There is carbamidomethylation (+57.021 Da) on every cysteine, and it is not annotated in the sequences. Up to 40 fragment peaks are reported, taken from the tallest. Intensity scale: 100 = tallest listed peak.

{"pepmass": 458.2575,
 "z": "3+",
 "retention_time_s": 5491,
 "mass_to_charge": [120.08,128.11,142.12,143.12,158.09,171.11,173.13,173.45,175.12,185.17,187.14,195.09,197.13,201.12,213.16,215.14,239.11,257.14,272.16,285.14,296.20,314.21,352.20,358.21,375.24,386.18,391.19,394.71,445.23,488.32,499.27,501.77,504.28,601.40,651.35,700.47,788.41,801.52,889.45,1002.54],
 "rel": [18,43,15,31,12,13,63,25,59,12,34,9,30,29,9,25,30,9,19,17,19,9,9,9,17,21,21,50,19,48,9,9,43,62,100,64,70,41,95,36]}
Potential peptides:
- VTGIITHFLSER, 99%
PTMs: none | Monoisotopic mass: 1371.7510 Da | Bonds covered: 8 of 11 | Protein match: Cytokinin riboside 5'-monophosphate phosphoribohydrolase (HMPREF0397_2071, D5RFT6) | Taxon: Fusobacterium nucleatum | Measured neutral mass: 1371.751 Da | Residues whose order the peaks leave open: V1-T2, G3-I4, S10-E11
Assignments: {"120.08": "imm(F)", "143.12": "internal GI-CO", "158.09": "y1-NH3", "171.11": "internal GI", "173.13": "a2", "175.12": "y1", "201.12": "b2", "239.11": "internal TH", "257.14": "internal HF-CO", "272.16": "internal TGI", "285.14": "internal HF", "352.20": "internal ITH", "386.18": "internal THF", "391.19": "y3", "394.71": "y6 2+", "445.23": "y7 2+", "499.27": "internal ITHF", "501.77": "y8 2+", "504.28": "y4", "651.35": "y5", "788.41": "y6", "889.45": "y7", "1002.54": "y8"}
Looks chimeric with: ITVIISLR [z=2] - b2 215.14, b3 314.21, y3 375.24, y4 488.32, y5 601.40, y6 700.47, y7 801.52

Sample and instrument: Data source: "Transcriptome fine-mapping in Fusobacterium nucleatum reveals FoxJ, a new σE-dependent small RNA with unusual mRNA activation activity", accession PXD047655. Biological source: Fusobacterium nucleatum subsp. nucleatum ATCC 23726. The sample: strain: ATCC 23726; material: cells; genome: NZ_CP028109.1. Digestion was done with trypsin. Fragmentation was carried out by HCD, with Orbitrap Fusion as the instrument.